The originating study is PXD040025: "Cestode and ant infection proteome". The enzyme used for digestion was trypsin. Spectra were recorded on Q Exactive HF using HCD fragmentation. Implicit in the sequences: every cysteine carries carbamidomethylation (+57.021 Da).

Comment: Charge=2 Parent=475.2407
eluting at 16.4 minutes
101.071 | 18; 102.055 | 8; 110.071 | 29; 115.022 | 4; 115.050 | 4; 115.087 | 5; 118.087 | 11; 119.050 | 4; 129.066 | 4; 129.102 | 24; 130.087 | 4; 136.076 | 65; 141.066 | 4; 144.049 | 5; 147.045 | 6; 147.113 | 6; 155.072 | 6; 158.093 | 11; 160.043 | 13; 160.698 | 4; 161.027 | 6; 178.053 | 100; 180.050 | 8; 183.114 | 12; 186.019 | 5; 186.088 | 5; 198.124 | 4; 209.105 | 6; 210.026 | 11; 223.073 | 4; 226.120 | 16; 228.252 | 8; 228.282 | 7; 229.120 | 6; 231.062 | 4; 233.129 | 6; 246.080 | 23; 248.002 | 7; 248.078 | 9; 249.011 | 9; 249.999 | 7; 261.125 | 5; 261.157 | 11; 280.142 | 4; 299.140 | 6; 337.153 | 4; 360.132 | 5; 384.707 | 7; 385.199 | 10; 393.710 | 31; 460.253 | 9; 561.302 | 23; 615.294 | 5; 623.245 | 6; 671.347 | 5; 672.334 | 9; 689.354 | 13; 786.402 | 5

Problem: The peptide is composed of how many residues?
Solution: 8 residues.

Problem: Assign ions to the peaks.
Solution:
Imm-Y	136.076
y7++	393.710
y1-H2O+	129.102
y5+	561.302
Imm-Q	101.071
y6+	689.354
y2+	261.157
y7-NH3++	385.199
y4+	460.253
y6-NH3+	672.334
y7-H2O++	384.707
y1+	147.113
a2+	233.129
y7+	786.402
b2+	261.125
y6-H2O+	671.347
y1-NH3+	130.087

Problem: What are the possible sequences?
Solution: YPQTAQNK
Chance of being right: 99%

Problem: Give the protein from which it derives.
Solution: Neurotrophin 1-like (LOC112451824, A0A6J1PDL1, Temnothorax curvispinosus), residues 33 to 40; number of other genes with the same peptide: 1.

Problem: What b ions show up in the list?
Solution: b2.

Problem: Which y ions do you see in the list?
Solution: y1, y2, y4, y5, y6 and y7.

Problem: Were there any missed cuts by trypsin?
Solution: Missed cleavages: none.